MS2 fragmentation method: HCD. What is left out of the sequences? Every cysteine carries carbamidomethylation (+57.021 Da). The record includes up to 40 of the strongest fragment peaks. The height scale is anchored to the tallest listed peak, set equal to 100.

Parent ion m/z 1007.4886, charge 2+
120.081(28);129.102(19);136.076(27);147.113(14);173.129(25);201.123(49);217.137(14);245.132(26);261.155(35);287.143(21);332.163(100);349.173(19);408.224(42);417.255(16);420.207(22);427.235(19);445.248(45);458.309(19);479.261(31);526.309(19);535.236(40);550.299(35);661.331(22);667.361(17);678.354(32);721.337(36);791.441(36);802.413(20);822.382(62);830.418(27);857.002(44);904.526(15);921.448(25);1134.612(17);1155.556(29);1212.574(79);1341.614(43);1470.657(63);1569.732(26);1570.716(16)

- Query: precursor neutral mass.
  Neutral mass = 2 × (m/z − 1.00728) = 2012.963 Da.

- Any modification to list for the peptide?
  Modifications to report: none.

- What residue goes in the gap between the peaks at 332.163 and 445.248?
  The match is leucine or isoleucine (L/I): gap 113.085, residue mass 113.084.

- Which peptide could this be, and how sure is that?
  SIMLVEEGFSVTSVDASDK (firm, 99%)

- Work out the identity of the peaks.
  332.163 (b3) | 1212.574 (y12) | 1470.657 (y14) | 822.382 (y8) | 201.123 (b2) | 445.248 (b4) | 1341.614 (y13) | 535.236 (y5) | 721.337 (y7) | 1155.556 (y11) | 120.081 (immonium F) | 1569.732 (y15) | 245.132 (internal IM) | 173.129 (a2) | 921.448 (y9) | 420.207 (y4) | 427.235 (b4-H2O) | 129.102 (y1-H2O) | 349.173 (y3) | 526.309 (b5-H2O) | 417.255 (a4) | 147.113 (y1) | 217.137 (internal IM-CO)

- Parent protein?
  Glycine N-methyltransferase (GNMT, Q14749), residues 72 to 90.

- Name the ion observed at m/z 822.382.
  Ion: y8. m/z: 822.382. Corresponds to the last 8 residues (TSVDASDK), charge 1+.

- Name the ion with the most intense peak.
  Assignment for m/z 332.163: b3, i.e. the first 3 residues (SIM), charge 1+.